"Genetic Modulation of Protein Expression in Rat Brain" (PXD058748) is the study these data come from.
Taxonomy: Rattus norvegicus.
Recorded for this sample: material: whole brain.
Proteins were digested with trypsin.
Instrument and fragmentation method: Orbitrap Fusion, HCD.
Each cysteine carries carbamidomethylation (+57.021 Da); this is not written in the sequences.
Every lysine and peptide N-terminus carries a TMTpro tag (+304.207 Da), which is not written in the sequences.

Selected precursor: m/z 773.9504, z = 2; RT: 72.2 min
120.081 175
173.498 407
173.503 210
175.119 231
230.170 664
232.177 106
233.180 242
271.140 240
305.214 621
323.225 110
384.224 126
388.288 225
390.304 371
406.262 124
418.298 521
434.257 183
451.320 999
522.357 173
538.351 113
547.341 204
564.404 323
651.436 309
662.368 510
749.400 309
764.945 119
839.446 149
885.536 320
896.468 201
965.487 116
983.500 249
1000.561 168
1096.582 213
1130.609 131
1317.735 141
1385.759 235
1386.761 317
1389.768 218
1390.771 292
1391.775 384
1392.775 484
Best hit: IEDSFSLK
Probability correct: 0.99
Modifications: only the fixed ones
Chemical formula: C58[13C]14H117N11[15N]4O21
Precursor error: -2.4 ppm
Bond coverage: 7 of 7
Observed mass: 1545.886 Da
Stretches of unproven order: none
Assignments:
m/z 120.08: F immonium
m/z 305.21: whole tag
m/z 390.30: a1
m/z 418.30: b1
m/z 451.32: y1
m/z 547.34: b2
m/z 564.40: y2
m/z 651.44: y3
m/z 662.37: b3
m/z 749.40: b4
m/z 764.95: parent-H2O++
m/z 885.54: y5
m/z 896.47: b5
m/z 965.49: b6-H2O
m/z 983.50: b6
m/z 1000.56: y6
m/z 1096.58: b7